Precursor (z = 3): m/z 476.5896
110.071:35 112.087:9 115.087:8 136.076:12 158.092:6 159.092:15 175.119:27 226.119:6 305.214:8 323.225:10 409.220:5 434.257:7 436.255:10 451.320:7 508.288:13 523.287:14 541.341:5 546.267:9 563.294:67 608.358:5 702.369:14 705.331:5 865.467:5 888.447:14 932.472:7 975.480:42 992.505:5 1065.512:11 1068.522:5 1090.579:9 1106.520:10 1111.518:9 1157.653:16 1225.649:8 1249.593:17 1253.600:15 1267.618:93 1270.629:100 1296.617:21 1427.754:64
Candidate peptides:
* (+304.21)-MSWRPQYR, high, 99%
Calculated monoisotopic mass: 1426.7464 Da
Mass error: +0.4 ppm
Bond coverage: 5 of 7
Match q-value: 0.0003
Measured neutral mass: 1426.747 Da
Order taken from the database: W3-R4, P5-Q6
Marked peaks: Imm-R-NH3 (112.087) | Imm-Y (136.076) | y1-NH3 (158.092) | Imm-W (159.092) | y1 (175.119) | whole tag (305.214) | b1 (436.255) | b2 (523.287) | y4-NH3 (546.267) | y4 (563.294) | y5-NH3 (702.369) | b4 (865.467) | y6-NH3 (888.447) | y7-NH3 (975.480) | y7 (992.505) | b6 (1090.579) | precursor (1427.754)

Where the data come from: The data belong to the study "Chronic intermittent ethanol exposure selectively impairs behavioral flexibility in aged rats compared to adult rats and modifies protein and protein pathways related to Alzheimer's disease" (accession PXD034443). Sample source (organism): Rattus norvegicus. Conditions of this sample: material: hippocampus; time: aged (70 weeks old at start); tmt mix: ethanol gavage and water gavage rats; fraction: 15. The enzyme used for digestion was trypsin. Acquired on Q Exactive HF.